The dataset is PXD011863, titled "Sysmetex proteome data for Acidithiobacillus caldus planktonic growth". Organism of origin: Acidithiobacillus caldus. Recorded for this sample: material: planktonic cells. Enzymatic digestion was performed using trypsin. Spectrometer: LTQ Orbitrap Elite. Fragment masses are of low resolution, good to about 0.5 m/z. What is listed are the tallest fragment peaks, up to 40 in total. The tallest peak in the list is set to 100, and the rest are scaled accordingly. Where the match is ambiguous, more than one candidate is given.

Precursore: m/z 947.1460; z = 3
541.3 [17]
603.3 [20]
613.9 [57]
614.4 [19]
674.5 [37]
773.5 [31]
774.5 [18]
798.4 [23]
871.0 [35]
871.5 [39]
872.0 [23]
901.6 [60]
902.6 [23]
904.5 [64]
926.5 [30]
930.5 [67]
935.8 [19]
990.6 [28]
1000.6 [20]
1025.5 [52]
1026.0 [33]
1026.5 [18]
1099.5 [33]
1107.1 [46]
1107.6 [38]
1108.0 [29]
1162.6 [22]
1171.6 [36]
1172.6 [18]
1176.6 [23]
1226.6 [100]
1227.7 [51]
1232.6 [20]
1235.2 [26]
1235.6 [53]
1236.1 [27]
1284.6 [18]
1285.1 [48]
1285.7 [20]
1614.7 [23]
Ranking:
1. DGVVQQYATHPGDTGSPEVQVALLTTR	0.90
Formula: C122H195N35O43
Theoretical neutral mass: 2838.4148 Da
Cleavages seen: 11 of 26
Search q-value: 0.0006
Protein: Small ribosomal subunit protein uS15 (rpsO, A0A1E7YUB2)
Neutral mass: 2838.416 Da
Residues whose order the peaks leave open: D1-V3, A8-H10, P11-S16, P17-E18, L23-R27
Peak assignments:
  541.3 b10-18^2
  603.3 y5
  613.9 y11^2
  674.5 y6
  773.5 y7
  774.5 y7 iso1
  798.4 b16-18^2
  871.0 y17^2
  901.6 y8
  902.6 y8 iso1
  1000.6 y9
  1025.5 y20^2
  1099.5 b10
  1107.1 y21^2
  1226.6 y11
  1227.7 y11 iso1
  1235.2 y23^2
  1285.1 y24^2